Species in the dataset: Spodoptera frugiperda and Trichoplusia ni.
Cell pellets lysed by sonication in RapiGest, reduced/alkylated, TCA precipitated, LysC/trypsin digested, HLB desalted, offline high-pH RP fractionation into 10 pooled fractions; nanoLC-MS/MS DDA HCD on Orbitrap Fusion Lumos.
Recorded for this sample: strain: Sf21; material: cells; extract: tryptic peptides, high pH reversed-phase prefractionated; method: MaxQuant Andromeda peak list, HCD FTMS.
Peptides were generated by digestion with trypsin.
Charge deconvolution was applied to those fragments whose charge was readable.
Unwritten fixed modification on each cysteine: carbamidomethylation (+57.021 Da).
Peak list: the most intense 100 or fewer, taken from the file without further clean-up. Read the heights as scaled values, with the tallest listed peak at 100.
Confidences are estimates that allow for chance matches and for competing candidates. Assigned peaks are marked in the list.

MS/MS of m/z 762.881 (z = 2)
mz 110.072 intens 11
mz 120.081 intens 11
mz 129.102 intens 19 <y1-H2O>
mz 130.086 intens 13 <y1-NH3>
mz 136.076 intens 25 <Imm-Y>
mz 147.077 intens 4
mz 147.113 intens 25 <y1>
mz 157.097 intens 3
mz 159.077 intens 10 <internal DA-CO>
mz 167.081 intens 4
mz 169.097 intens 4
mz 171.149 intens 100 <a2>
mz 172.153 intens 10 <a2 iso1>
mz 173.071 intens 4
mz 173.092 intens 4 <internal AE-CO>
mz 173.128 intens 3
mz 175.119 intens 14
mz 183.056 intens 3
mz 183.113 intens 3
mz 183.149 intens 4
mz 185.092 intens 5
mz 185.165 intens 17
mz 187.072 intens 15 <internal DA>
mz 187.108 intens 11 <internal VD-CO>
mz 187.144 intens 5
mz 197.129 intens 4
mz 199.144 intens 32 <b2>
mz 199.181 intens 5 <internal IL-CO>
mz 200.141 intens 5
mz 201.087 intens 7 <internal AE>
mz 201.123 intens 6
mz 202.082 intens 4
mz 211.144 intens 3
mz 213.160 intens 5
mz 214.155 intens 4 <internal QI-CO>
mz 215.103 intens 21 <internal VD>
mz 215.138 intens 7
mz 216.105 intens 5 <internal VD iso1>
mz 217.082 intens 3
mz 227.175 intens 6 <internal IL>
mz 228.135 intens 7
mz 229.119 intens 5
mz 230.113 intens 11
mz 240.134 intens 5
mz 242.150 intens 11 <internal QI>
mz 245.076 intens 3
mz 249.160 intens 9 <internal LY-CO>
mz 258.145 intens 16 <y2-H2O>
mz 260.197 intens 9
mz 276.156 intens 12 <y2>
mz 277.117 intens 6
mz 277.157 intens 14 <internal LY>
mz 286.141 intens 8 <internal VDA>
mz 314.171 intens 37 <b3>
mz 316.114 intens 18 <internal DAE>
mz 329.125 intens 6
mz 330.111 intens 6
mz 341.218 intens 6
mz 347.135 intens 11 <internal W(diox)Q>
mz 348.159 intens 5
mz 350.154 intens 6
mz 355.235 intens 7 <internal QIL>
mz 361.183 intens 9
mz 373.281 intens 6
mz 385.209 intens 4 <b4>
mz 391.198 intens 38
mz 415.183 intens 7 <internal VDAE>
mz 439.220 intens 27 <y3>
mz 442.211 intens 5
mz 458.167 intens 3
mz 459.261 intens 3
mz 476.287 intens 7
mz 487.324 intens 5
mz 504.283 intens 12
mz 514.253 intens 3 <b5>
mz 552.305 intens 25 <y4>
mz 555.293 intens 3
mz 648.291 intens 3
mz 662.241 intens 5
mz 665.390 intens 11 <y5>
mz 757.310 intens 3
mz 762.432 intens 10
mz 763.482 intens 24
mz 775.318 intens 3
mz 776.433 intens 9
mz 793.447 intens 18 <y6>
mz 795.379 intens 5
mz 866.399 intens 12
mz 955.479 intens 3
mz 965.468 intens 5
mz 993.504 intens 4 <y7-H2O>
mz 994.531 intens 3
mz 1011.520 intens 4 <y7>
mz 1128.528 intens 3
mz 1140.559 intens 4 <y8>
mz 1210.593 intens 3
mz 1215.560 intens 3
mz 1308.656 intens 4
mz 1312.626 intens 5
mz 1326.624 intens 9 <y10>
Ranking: {"VVDAEW(diox)QILYEK": "90%"}
Modifications: dioxidation on W6
Formula: C70H105N15O23
Monoisotopic mass: 1523.7508 Da
Explained intensity: 59%
Stretches of unproven order: none